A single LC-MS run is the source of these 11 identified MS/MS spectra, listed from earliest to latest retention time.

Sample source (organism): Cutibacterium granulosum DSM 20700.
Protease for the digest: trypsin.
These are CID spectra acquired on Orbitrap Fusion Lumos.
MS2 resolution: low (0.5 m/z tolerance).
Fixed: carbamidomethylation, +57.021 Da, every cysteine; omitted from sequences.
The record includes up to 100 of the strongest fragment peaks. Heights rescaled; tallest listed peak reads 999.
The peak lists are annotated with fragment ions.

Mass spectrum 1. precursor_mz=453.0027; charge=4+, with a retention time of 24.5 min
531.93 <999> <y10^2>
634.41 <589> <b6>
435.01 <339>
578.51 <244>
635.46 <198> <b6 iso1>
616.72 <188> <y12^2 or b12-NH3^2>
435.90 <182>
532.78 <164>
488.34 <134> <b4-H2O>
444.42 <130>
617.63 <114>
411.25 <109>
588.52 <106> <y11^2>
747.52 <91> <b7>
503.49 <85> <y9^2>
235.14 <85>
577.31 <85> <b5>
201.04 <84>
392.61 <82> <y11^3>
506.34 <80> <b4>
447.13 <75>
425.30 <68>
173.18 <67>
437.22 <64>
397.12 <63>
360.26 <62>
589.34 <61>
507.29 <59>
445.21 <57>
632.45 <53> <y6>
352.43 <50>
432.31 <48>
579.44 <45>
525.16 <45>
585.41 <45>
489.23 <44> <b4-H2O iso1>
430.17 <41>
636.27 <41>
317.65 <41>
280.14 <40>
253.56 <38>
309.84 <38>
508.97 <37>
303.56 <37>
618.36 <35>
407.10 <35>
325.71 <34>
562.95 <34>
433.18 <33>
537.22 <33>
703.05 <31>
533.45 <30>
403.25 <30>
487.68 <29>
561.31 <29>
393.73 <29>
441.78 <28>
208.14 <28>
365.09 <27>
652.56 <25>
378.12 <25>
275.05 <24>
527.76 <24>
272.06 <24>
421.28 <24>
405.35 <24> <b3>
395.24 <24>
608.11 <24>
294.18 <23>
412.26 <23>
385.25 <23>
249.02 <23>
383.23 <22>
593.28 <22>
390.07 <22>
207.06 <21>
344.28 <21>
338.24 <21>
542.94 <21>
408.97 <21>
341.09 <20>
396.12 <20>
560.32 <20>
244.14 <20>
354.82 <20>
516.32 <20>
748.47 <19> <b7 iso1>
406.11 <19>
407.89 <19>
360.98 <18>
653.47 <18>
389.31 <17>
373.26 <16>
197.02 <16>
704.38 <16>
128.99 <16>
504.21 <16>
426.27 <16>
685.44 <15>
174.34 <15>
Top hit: KYLTAGIGVHHAGM[Oxidation]LPK
Est. probability: 99%
Other contenders: none in contention
Molecular formula: C82H133N23O21S | Mass error: +2.8 ppm

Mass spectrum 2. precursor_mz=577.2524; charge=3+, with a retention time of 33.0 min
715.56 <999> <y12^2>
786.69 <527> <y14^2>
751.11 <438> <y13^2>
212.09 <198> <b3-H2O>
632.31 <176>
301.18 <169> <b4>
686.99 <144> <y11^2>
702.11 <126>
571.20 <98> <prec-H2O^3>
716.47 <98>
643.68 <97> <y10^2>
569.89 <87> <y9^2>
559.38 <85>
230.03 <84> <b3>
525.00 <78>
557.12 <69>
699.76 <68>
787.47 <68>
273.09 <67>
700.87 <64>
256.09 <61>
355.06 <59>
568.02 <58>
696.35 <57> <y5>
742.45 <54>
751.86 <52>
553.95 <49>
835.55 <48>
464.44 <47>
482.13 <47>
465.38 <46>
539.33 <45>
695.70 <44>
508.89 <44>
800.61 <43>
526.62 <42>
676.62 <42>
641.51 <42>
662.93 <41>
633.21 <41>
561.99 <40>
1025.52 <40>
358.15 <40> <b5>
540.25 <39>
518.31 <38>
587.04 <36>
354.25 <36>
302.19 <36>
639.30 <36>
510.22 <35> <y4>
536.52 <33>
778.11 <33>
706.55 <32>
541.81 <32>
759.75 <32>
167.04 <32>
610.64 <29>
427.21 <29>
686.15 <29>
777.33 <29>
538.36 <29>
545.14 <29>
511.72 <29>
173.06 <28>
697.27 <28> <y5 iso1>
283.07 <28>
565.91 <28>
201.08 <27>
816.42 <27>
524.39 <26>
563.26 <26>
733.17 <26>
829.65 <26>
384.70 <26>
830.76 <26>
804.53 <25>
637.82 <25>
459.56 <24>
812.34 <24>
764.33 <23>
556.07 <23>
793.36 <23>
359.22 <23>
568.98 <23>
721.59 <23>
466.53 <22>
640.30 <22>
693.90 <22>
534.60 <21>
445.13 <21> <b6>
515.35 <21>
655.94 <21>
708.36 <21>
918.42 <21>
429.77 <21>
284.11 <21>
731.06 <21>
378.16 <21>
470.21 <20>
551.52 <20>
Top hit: ASAAGSFAHSM[Oxidation]WGYDR
Est. probability: 99%
Other contenders: none in contention
Molecular formula: C75H104N22O24S | Mass error: +2.3 ppm | Source protein: Adhesin (H641_01903, U1GMJ2) | Location: 22-37 | Taxon: Cutibacterium granulosum

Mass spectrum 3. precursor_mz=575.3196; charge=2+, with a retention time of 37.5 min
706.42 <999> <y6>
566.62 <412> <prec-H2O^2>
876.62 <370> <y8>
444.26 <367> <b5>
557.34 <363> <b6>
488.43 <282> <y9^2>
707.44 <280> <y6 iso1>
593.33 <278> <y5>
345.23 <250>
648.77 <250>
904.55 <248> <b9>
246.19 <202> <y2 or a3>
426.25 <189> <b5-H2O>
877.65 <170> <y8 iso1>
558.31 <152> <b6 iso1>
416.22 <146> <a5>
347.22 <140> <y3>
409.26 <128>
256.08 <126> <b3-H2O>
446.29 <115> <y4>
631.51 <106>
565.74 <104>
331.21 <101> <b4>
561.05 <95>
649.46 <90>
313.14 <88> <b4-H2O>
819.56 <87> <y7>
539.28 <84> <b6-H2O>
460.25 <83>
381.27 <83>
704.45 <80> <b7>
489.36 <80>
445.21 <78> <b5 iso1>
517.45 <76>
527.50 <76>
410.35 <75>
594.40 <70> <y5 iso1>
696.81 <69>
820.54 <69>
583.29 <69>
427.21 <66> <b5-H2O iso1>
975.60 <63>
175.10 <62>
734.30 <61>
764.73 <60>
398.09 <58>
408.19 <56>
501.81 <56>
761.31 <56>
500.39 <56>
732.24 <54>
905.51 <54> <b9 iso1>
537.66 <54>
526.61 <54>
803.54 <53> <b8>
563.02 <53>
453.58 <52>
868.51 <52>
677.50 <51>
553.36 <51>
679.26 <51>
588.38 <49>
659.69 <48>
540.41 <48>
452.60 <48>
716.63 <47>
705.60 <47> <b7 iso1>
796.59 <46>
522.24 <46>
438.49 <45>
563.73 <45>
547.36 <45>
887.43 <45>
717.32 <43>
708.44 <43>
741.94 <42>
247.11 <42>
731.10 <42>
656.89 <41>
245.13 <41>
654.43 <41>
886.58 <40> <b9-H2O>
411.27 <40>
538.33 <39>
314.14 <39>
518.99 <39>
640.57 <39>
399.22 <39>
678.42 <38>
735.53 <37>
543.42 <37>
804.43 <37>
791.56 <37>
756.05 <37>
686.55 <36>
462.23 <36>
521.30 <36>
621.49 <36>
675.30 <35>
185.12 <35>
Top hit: SSVGIIM[Oxidation]VTAR
Est. probability: 99%
Other contenders: none in contention
Molecular formula: C48H88N14O16S | Mass error: +2.0 ppm | Source protein: Sensory transduction protein RegX3 (H641_04643, U1FCU6) | Location: 71-81 | Taxon: Cutibacterium granulosum

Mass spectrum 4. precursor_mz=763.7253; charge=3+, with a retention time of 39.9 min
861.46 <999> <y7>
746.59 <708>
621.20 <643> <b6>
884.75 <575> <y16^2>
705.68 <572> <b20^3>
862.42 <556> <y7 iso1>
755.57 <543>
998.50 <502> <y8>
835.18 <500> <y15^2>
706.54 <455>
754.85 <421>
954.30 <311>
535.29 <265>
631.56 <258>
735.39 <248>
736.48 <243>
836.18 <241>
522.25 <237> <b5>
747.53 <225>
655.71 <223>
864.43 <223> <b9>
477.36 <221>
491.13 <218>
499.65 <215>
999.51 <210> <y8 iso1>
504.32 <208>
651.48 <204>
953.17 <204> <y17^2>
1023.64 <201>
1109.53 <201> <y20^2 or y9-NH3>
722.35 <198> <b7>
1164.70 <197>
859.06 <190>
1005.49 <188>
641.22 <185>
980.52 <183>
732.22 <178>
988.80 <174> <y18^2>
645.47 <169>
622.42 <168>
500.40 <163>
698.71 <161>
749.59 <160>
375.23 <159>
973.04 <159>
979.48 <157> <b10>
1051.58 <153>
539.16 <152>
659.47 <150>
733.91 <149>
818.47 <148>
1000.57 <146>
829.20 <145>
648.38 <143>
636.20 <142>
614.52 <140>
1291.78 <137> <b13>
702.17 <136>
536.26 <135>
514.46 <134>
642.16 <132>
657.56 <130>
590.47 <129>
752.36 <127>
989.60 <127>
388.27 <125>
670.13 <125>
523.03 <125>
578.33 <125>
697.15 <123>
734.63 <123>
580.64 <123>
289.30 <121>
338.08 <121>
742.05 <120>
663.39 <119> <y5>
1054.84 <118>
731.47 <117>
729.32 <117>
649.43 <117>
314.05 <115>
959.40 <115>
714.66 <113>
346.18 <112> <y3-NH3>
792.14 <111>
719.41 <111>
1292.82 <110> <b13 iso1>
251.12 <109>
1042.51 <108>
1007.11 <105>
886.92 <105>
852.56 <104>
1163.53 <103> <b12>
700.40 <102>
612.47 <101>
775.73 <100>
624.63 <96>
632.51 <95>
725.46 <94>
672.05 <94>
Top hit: AELAHVTAADALKHPTWNMGR
Est. probability: 99%
Other contenders: none in contention
Molecular formula: C100H157N31O29S | Mass error: +2.5 ppm | Source protein: 1-deoxy-D-xylulose 5-phosphate reductoisomerase (dxr, U1F937) | Location: 191-211 | Taxon: Cutibacterium granulosum

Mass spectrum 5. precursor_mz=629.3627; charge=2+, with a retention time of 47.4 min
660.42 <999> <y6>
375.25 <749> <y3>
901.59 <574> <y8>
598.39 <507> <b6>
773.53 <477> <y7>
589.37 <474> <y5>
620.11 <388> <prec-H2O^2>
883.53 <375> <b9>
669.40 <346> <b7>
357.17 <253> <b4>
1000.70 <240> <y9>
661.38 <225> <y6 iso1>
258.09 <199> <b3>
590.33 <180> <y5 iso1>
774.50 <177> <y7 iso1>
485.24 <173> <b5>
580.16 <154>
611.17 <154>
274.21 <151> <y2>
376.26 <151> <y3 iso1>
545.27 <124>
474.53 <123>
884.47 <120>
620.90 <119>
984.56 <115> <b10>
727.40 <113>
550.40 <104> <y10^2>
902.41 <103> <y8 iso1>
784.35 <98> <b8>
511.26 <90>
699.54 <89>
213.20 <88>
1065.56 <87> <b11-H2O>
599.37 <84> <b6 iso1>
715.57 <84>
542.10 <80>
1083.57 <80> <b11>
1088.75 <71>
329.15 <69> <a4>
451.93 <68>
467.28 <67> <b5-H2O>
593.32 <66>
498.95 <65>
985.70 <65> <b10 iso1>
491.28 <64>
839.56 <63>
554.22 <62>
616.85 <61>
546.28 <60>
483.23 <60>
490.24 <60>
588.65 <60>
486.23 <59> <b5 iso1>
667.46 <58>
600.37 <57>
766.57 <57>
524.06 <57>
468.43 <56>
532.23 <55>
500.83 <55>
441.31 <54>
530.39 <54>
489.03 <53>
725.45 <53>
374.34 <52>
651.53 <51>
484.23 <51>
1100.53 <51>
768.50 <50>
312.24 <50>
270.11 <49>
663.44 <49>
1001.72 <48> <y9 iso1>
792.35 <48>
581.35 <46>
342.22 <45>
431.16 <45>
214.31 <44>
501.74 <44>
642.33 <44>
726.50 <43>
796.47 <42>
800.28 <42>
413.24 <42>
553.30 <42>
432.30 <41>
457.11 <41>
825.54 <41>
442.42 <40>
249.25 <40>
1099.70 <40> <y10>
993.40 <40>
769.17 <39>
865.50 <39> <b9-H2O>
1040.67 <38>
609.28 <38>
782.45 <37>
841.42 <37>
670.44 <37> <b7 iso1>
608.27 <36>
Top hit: SAVVQLADVTVR
Est. probability: 99%
Other contenders: none in contention
Molecular formula: C54H96N16O18 | Mass error: +1.6 ppm

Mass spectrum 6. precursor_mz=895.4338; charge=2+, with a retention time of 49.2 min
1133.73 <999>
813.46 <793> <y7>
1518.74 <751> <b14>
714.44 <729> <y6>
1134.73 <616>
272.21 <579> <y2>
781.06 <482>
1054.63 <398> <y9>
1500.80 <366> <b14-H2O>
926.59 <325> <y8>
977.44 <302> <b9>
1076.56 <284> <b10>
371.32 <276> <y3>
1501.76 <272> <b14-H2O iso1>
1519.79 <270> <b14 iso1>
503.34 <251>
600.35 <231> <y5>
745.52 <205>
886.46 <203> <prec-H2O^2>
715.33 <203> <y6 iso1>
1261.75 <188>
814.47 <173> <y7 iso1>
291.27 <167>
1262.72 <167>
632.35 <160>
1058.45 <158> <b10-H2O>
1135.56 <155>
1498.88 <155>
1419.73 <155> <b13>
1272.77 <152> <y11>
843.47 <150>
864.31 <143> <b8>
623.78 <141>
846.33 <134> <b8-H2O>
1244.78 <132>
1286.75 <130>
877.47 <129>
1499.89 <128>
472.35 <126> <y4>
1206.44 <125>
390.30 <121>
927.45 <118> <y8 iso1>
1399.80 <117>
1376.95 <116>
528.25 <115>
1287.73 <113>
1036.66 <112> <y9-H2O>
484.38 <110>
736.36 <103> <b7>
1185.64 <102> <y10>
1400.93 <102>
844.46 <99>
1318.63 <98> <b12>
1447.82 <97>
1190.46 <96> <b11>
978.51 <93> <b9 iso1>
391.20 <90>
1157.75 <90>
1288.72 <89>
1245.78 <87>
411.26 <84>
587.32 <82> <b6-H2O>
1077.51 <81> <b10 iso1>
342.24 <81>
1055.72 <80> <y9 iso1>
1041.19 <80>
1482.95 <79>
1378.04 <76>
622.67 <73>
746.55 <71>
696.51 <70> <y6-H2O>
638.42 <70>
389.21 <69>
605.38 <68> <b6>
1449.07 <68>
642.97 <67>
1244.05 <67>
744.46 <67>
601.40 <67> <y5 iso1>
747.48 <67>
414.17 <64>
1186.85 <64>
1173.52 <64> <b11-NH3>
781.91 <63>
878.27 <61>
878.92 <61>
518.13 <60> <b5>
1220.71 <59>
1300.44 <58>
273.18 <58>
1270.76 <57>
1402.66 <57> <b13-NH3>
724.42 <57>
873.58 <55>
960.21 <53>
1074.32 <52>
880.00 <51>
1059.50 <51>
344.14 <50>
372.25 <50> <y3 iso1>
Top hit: MVDGDSMQIVNQTVPR
Est. probability: 99%
Other contenders: none in contention
Molecular formula: C73H124N22O26S2 | Mass error: +1.8 ppm | Source protein: Vitamin B12-dependent ribonucleotide reductase (H641_01046, U1FF72) | Location: 571-586 | Taxon: Cutibacterium granulosum

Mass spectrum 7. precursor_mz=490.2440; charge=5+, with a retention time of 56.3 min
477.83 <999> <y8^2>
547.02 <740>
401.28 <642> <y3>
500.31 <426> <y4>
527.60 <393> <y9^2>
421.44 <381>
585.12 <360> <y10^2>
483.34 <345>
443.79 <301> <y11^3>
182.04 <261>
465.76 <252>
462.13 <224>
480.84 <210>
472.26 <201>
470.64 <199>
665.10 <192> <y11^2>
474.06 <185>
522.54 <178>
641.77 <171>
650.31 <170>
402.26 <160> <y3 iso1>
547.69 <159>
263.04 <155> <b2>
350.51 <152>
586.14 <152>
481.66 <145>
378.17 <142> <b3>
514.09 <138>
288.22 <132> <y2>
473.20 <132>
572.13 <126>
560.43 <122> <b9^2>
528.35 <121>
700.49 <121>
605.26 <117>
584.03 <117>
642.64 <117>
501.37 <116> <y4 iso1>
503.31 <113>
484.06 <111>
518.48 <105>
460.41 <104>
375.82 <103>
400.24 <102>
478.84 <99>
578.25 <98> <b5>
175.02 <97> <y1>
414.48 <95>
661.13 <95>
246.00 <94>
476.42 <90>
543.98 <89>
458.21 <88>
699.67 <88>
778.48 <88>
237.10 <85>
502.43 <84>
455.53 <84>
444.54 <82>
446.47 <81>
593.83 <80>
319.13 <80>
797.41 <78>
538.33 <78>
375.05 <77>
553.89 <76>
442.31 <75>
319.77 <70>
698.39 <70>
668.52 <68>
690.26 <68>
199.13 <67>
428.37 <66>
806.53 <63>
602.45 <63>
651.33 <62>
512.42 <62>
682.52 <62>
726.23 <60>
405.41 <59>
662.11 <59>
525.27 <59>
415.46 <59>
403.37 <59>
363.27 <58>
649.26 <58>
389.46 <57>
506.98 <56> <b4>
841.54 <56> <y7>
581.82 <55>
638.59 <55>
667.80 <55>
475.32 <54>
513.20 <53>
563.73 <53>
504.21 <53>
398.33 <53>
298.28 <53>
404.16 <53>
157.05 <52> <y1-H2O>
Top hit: DM[Oxidation]DEAIKYHCDVLGFHVLLR
Est. probability: 99%
Other contenders: none in contention
Molecular formula: C108H167N29O32S2 | Mass error: +2.6 ppm | Source protein: Methylmalonyl-CoA epimerase (H641_01898, U1FEA6) | Location: 21-40 | Taxon: Cutibacterium granulosum

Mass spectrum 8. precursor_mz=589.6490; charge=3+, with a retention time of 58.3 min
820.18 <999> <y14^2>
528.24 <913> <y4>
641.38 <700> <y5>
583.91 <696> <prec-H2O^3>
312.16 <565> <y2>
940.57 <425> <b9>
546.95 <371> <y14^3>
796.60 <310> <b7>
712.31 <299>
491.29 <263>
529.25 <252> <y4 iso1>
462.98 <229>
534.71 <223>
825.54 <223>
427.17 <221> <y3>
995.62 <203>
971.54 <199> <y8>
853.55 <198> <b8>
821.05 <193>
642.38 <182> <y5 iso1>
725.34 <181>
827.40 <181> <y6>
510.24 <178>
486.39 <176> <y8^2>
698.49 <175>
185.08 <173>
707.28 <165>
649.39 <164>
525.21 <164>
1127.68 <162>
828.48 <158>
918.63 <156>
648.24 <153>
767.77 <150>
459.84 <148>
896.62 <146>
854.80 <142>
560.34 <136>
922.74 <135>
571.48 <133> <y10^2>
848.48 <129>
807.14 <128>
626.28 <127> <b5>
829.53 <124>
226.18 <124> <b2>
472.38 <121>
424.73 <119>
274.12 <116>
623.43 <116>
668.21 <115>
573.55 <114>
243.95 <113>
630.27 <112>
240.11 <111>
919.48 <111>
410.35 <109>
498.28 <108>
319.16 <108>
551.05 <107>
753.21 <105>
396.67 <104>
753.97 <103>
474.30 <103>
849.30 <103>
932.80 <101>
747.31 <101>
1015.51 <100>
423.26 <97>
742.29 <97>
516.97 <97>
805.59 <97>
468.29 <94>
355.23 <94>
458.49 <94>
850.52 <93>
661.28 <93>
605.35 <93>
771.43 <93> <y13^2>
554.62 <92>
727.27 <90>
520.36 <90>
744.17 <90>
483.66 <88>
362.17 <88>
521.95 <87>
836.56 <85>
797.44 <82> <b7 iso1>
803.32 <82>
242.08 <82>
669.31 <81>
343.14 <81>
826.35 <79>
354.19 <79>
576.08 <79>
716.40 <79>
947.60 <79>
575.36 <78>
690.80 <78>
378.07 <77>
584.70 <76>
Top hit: KPWLTAVGSWLTDHR
Est. probability: 98%
Other contenders: none in contention
Molecular formula: C82H123N23O21 | Mass error: -0.7 ppm | Source protein: Gluconokinase (H641_07322, U1EVU1) | Location: 67-81 | Taxon: Cutibacterium granulosum

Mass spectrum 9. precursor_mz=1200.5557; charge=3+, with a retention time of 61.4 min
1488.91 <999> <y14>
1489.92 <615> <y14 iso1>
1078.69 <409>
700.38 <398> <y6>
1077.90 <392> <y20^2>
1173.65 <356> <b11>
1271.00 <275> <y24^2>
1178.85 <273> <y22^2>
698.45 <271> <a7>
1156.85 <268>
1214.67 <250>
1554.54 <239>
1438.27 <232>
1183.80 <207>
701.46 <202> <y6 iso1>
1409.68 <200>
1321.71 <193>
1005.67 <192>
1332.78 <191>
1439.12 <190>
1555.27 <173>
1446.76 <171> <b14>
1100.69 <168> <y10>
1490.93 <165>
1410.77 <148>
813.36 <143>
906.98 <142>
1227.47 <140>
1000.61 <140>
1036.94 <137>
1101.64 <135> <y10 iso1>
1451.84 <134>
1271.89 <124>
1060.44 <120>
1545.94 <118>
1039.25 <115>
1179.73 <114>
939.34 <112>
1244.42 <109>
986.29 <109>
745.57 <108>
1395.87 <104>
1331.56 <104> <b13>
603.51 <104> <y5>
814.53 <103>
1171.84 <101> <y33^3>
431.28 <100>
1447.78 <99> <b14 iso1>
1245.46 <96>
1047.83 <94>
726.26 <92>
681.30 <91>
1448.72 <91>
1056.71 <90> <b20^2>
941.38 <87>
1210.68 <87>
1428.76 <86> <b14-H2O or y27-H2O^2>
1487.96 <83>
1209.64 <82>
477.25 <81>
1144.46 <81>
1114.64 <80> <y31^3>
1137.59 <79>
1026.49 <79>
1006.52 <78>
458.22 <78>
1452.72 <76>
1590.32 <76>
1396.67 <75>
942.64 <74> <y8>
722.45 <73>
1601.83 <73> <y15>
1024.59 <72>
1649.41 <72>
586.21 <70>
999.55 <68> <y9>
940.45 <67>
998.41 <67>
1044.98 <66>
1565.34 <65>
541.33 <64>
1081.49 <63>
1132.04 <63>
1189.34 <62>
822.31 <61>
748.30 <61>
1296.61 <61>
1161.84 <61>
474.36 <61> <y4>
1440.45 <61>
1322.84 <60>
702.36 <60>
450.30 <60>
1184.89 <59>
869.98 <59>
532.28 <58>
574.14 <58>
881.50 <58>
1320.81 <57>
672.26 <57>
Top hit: STAYAMTGNYLASDPSCAHIPAGYTGELPEGIER
Est. probability: 99%
Other contenders: none in contention
Molecular formula: C155H235N41O54S2 | Mass error: +3.0 ppm

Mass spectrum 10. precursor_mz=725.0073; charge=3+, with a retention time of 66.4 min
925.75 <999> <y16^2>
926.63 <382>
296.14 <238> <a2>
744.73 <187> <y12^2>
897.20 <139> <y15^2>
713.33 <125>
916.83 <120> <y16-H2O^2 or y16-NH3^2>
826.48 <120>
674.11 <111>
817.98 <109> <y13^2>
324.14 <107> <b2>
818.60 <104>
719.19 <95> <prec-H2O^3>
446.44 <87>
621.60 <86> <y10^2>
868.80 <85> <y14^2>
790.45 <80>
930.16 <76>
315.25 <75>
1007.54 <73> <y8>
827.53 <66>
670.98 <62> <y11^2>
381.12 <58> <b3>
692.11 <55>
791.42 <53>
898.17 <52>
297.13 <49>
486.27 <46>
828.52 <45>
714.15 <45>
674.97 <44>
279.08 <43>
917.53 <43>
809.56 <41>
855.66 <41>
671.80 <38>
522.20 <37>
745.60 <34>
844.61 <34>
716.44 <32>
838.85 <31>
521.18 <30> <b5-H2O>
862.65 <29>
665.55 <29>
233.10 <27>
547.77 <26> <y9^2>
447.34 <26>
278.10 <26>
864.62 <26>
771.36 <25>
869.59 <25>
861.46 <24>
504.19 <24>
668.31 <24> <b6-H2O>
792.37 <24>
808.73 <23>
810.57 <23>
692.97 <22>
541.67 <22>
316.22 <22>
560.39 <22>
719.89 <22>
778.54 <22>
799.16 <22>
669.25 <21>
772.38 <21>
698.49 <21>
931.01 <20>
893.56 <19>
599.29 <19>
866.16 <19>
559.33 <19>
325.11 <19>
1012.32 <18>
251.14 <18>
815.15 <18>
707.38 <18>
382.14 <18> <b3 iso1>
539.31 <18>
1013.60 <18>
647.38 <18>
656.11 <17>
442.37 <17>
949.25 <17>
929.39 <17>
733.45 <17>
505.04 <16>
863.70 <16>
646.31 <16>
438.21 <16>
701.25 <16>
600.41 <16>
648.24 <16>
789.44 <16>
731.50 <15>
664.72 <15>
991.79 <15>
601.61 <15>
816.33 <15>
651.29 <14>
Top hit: CYGGTFFVFSDYMRPAVR
Est. probability: 99%
Other contenders: none in contention
Molecular formula: C100H141N25O26S2 | Mass error: +3.7 ppm

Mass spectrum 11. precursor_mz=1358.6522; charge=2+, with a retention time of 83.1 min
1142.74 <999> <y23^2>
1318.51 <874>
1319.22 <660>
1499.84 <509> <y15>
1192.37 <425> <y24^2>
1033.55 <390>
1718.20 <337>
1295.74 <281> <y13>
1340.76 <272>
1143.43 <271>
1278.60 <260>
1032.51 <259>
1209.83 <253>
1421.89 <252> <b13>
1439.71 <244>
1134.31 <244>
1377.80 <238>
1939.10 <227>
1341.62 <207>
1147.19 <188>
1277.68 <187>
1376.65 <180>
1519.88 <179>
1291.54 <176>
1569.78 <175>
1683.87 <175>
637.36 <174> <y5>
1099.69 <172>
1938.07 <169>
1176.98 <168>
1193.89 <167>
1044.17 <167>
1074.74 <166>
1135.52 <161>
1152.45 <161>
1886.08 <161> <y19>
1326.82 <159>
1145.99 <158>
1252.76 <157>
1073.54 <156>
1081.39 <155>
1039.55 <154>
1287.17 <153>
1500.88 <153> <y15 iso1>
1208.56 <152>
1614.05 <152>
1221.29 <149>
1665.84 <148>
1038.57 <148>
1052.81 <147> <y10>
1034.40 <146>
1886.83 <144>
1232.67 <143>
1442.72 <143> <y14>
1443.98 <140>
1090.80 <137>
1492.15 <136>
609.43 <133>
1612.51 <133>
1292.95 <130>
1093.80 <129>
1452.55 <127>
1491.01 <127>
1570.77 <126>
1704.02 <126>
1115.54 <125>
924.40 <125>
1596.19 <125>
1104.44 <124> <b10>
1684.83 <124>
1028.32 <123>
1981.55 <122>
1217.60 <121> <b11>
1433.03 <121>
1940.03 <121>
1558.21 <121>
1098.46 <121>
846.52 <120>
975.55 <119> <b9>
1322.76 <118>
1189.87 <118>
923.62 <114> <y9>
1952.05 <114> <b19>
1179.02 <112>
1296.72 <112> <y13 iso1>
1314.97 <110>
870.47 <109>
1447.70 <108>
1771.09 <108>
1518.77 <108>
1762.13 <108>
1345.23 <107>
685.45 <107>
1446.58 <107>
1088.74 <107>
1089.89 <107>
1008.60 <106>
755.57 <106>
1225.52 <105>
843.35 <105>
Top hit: WFVPGLMSGELGFGGEESAGASFLDR
Est. probability: 90%
Other contenders: none in contention
Molecular formula: C123H178N30O38S | Mass error: +9.5 ppm